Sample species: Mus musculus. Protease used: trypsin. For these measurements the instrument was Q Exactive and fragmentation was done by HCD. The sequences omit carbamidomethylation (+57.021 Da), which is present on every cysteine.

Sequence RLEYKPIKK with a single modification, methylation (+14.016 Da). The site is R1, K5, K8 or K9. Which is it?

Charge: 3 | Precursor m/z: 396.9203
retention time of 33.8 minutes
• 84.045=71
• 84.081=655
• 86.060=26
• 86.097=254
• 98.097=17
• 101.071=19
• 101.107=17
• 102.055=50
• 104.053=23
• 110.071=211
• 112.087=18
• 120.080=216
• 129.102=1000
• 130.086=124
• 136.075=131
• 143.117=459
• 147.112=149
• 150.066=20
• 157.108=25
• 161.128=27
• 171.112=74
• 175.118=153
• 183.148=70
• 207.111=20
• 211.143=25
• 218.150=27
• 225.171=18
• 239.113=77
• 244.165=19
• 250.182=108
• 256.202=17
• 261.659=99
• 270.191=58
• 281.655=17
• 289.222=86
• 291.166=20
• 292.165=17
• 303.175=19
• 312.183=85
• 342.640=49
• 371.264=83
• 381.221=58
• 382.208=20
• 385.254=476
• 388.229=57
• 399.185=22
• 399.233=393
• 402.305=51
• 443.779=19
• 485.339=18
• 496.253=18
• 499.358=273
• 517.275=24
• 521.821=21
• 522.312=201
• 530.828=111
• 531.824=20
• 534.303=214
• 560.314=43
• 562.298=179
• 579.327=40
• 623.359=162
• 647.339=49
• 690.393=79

K8 carries the modification: RLEYKPIK(me)K. y(1) at 147.112 and b(8)²⁺ at 521.821 will fit K8 but will not fit K9. K8 fits y(4)²⁺ at 250.182, y(2) at 289.222 and y(4) at 499.358; the alternative, K5, fails to. b(3) at 399.233, y(4) at 499.358 and b(4) at 562.298: consistent with K8, not with R1.

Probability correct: 0.90
Annotated peaks:
mz,ion
147.112,y(1)
289.222,y(2)
402.305,y(3)
499.358,y(4)
250.182,y(4)²⁺
270.191,b(2)
399.233,b(3)
562.298,b(4)
281.655,b(4)²⁺
690.393,b(5)
521.821,b(8)²⁺
129.102,y(1)-H2O
130.086,y(1)-NH3
381.221,b(3)-H2O
382.208,b(3)-NH3
534.303,a(4)
84.045,immonium E-H2O
84.081,immonium K-NH3
86.097,immonium L/I
101.107,immonium K
102.055,immonium E
112.087,immonium R-NH3
136.075,immonium Y